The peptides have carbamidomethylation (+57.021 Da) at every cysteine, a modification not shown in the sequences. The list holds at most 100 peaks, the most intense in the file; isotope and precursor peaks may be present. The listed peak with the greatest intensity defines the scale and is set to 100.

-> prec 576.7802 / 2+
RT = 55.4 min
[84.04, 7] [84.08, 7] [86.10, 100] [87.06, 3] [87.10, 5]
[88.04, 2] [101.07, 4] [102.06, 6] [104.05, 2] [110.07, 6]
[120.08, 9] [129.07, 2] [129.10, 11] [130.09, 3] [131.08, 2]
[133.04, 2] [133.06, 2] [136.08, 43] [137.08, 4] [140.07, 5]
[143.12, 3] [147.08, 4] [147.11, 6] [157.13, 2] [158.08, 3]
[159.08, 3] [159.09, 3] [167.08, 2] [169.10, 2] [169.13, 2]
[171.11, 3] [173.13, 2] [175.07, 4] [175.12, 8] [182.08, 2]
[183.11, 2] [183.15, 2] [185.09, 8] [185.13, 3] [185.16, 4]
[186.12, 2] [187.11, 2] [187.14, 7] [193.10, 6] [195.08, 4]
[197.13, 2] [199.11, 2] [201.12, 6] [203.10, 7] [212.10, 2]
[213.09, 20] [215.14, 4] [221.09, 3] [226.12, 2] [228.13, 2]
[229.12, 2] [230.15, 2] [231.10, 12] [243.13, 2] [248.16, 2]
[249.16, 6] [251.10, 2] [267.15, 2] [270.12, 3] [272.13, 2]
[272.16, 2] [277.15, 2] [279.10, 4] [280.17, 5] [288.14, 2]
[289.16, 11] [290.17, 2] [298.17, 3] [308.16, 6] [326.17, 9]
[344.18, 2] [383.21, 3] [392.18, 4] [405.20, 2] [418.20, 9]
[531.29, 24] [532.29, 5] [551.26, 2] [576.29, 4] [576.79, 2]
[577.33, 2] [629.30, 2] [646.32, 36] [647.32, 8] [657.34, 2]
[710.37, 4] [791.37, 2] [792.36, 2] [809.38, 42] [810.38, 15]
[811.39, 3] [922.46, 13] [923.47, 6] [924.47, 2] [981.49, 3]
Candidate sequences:
1) ETIYDLENR [0.99]
Chemical formula: C49H77N13O19 | Cleavages seen: 7 of 8 | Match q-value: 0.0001 | Species: Giardia intestinalis | Measured neutral mass: 1151.546 Da
Explained peaks: 84.04 is immonium E-H2O, 86.10 is immonium L/I, 87.06 is immonium N, 87.10 is immonium L/I iso1, 88.04 is immonium D, 102.06 is a1+, 136.08 is immonium Y, 137.08 is immonium Y iso1, 175.12 is y1+, 187.14 is internal TI-CO, 197.13 is internal TI-H2O, 201.12 is internal DL-CO, 203.10 is a2+, 213.09 is b2-H2O+, 215.14 is internal TI, 229.12 is internal DL, 231.10 is b2+, 243.13 is internal LE, 249.16 is internal IY-CO, 251.10 is internal YD-CO, 272.13 is y2-NH3+, 277.15 is internal IY, 279.10 is internal YD, 289.16 is y2+, 290.17 is y2+ iso1, 326.17 is b3-H2O+, 344.18 is b3+, 392.18 is internal IYD, 405.20 is y6++, 418.20 is y3+, 531.29 is y4+, 532.29 is y4+ iso1, 646.32 is y5+, 647.32 is y5+ iso1, 791.37 is y6-H2O+, 809.38 is y6+, 810.38 is y6+ iso1, 811.39 is y6+ iso2, 922.46 is y7+, 923.47 is y7+ iso1, 924.47 is y7+ iso2

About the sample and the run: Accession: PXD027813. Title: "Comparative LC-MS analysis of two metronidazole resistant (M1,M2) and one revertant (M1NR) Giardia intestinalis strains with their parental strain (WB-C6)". Organism(s): Giardia lamblia ATCC 50803. Experimental condition: material: trophozoite cells; medium: TYI-S-33; strain: WB-C6; genotype: parental, metronidazole sensitive. The digestion used trypsin. Recorded with HCD fragmentation (instrument: Q Exactive Plus).